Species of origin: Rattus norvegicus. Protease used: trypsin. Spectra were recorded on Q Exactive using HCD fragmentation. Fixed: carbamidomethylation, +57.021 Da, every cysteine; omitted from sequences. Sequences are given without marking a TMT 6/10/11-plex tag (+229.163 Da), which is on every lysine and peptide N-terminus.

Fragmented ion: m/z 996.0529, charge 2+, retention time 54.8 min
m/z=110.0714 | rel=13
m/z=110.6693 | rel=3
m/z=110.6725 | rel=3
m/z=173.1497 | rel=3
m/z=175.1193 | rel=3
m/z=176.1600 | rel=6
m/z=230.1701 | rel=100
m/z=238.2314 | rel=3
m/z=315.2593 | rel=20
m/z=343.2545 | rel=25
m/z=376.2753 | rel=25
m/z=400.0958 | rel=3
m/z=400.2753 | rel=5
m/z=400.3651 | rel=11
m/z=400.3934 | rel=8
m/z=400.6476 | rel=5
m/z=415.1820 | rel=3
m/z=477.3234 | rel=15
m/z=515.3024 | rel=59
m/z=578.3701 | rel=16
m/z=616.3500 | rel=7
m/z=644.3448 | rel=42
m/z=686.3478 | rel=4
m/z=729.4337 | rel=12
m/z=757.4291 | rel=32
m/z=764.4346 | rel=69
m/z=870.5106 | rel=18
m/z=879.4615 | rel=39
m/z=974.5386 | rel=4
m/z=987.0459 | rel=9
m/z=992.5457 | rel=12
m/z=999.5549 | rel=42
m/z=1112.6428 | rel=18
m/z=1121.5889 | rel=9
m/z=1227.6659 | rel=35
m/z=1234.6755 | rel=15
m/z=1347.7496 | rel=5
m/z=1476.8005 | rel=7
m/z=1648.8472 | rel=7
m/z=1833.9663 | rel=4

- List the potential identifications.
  {"IGDEILEIN[Deamidated]GETTK": "99%"}

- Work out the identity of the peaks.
  230.1701  intact tag
315.2593  a1
343.2545  b1
376.2753  y1
400.2753  b2
415.1820  internal-GDEI
477.3234  y2
515.3024  b3
578.3701  y3
616.3500  a4
644.3448  b4
729.4337  a5
757.4291  b5
764.4346  y5
870.5106  b6
879.4615  y6
974.5386  y7-H2O
987.0459  p-H2O 2+
992.5457  y7
999.5549  b7
1112.6428  b8
1121.5889  y8
1227.6659  b9
1234.6755  y9
1347.7496  y10
1476.8005  y11
1648.8472  y13

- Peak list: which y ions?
  y1, y2, y3, y5, y6, y7, y8, y9, y10, y11 and y13.

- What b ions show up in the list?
  b1, b2, b3, b4, b5, b6, b7, b8 and b9.